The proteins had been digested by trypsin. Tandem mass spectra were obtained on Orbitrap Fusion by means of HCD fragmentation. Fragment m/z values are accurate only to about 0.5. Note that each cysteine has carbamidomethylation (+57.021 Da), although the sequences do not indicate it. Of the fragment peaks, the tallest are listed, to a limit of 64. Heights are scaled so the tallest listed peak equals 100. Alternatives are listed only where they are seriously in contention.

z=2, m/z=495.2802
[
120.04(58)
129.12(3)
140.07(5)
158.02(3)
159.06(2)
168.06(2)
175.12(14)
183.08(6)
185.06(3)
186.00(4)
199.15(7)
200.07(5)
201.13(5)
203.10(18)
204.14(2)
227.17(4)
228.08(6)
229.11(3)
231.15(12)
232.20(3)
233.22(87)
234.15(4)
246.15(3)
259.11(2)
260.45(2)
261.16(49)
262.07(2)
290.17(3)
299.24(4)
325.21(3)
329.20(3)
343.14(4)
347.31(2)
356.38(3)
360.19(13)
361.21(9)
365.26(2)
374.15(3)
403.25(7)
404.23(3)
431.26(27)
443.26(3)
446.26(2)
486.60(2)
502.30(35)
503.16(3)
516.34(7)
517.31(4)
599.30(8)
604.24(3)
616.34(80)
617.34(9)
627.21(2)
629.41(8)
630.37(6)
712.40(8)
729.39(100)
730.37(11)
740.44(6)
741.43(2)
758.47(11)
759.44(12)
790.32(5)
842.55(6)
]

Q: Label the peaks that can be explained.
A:
  175.12 y1 +R
  246.15 y2 +A
  360.19 y3 +N
  431.26 y4 +A
  502.30 y5 +A
  616.34 y6 +N
  729.39 y7 +L
  365.26 y7 2+
  842.55 y8 +L
  261.16 b2 +FL
  630.37 b6
  343.14 y3-NH3
  599.30 y6-NH3
  712.40 y7-NH3
  233.22 a2
  503.16 y5 iso1
  617.34 y6 iso1
  730.37 y7 iso1

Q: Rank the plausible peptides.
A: FLLNAANAR
Match probability: 99%

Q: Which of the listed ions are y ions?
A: y1, y2, y3, y4, y5, y6, y7 and y8.

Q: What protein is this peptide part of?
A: Malate synthase G (glcB, A0ABU5LKT1, Sphingomonas sanguinis), residues 127 to 135.

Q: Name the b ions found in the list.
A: b2 and b6.

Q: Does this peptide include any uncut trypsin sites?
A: Count: 0.